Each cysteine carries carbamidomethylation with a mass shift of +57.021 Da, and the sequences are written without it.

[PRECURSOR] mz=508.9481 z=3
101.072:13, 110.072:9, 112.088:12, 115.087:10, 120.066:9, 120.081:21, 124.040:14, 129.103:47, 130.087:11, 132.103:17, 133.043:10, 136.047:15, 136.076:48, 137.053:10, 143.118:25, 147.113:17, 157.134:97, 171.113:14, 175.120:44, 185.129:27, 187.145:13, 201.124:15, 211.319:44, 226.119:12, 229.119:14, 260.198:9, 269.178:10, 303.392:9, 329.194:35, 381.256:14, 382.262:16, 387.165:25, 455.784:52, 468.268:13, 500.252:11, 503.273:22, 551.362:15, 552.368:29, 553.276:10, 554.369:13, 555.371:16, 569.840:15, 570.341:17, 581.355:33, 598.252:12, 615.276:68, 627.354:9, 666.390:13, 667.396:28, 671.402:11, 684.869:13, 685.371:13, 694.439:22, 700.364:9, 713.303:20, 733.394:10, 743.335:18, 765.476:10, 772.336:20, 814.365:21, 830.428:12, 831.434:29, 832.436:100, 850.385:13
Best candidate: RDDLDQALLRPGR (99%)
Theoretical neutral mass: 1523.8168 Da
Error: +3.7 ppm
Explained intensity: 35%
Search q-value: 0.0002
Observed mass: 1523.822 Da
Order taken from the database: L8-R10, P11-G12
Ion assignments:
101.072:13 imm. Q, 110.072:9 n/a, 112.088:12 imm. R-NH3, 115.087:10 n/a, 120.066:9 n/a, 120.081:21 n/a, 124.040:14 n/a, 129.103:47 n/a, 130.087:11 n/a, 132.103:17 n/a, 133.043:10 n/a, 136.047:15 n/a, 136.076:48 n/a, 137.053:10 n/a, 143.118:25 n/a, 147.113:17 n/a, 157.134:97 n/a, 171.113:14 n/a, 175.120:44 y1, 185.129:27 n/a, 187.145:13 n/a, 201.124:15 n/a, 211.319:44 n/a, 226.119:12 n/a, 229.119:14 n/a, 260.198:9 n/a, 269.178:10 n/a, 303.392:9 n/a, 329.194:35 y3, 381.256:14 n/a, 382.262:16 n/a, 387.165:25 b3, 455.784:52 y8²⁺, 468.268:13 y4-NH3, 500.252:11 b4, 503.273:22 precursor-NH3³⁺, 551.362:15 n/a, 552.368:29 n/a, 553.276:10 n/a, 554.369:13 n/a, 555.371:16 n/a, 569.840:15 y10²⁺, 570.341:17 y10²⁺ isotope, 581.355:33 y5-NH3, 598.252:12 b5-NH3, 615.276:68 b5, 627.354:9 y11²⁺, 666.390:13 n/a, 667.396:28 n/a, 671.402:11 n/a, 684.869:13 y12²⁺, 685.371:13 y12²⁺ isotope, 694.439:22 y6-NH3, 700.364:9 n/a, 713.303:20 n/a, 733.394:10 n/a, 743.335:18 b6, 765.476:10 y7-NH3, 772.336:20 n/a, 814.365:21 b7, 830.428:12 n/a, 831.434:29 n/a, 832.436:100 n/a, 850.385:13 n/a

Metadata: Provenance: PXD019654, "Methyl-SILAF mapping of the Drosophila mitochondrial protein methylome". Sample species: Drosophila melanogaster. The peptides come from proteins digested with trypsin. Precursor fragmentation: HCD.